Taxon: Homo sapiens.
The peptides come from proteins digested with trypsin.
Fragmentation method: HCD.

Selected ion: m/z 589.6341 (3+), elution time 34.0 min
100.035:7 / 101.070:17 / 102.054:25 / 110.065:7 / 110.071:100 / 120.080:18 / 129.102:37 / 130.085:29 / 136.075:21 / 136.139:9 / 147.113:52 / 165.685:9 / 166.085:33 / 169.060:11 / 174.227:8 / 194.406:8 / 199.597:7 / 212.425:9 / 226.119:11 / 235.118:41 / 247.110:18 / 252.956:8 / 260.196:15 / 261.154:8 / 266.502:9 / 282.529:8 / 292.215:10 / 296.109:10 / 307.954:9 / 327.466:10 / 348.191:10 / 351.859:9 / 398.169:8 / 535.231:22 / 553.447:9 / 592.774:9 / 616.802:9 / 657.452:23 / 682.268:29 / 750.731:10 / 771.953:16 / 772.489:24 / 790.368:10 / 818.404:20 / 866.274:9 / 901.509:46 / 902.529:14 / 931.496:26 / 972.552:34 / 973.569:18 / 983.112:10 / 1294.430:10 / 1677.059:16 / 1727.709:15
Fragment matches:
101.070,Imm-Q
102.054,Imm-E
110.071,Imm-H
129.102,y1-H2O
130.085,y1-NH3
147.113,y1
226.119,internal-PQ
235.118,b2
260.196,y2
398.169,b7²⁺
535.231,b5
657.452,y5
682.268,b6
901.509,y7
972.552,y8
Sequence: HPQGDM[Oxidation]IAEDIRQLK
Assignment confidence: confident
Precursor error: +1.3 ppm | Protein: Periplakin (PPL, O60437) | Position in protein: 97-111 | Organism: Homo sapiens